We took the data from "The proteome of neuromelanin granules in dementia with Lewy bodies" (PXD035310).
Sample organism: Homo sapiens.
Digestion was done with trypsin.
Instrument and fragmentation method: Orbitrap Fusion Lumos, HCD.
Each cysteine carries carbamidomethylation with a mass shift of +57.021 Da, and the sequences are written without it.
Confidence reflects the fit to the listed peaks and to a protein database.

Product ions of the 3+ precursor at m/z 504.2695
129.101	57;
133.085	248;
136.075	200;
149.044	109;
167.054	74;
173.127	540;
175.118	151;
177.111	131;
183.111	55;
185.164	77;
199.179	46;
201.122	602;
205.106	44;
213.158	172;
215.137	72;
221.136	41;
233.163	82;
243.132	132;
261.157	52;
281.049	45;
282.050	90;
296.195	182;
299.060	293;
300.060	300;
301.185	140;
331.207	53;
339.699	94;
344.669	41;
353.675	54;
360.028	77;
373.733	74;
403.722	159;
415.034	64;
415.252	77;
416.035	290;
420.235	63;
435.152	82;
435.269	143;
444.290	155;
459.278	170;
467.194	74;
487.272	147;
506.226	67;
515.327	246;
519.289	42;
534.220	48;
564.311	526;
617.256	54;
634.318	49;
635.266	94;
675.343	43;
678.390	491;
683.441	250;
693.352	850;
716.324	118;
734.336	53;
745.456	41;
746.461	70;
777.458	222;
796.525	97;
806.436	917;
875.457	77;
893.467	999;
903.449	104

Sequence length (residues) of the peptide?
Length: 13 residues.

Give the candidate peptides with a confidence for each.
1. TVTAM(+15.99)DVVYALK(+27.99)R | high, 90%

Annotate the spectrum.
  136.08 Imm-Y
  173.13 a2
  175.12 y1
  183.11 b2-H2O
  201.12 b2
  331.21 y2
  339.70 y5++
  435.15 int TAM(+15.99)D
  444.29 y3
  487.27 y8-H2O++
  515.33 y4
  617.26 b6-H2O
  635.27 b6
  678.39 y5
  716.32 b7-H2O
  734.34 b7
  777.46 y6

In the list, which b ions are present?
b2, b6 and b7.

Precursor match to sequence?
The expected m/z is 504.2693, making the error +0.4 ppm.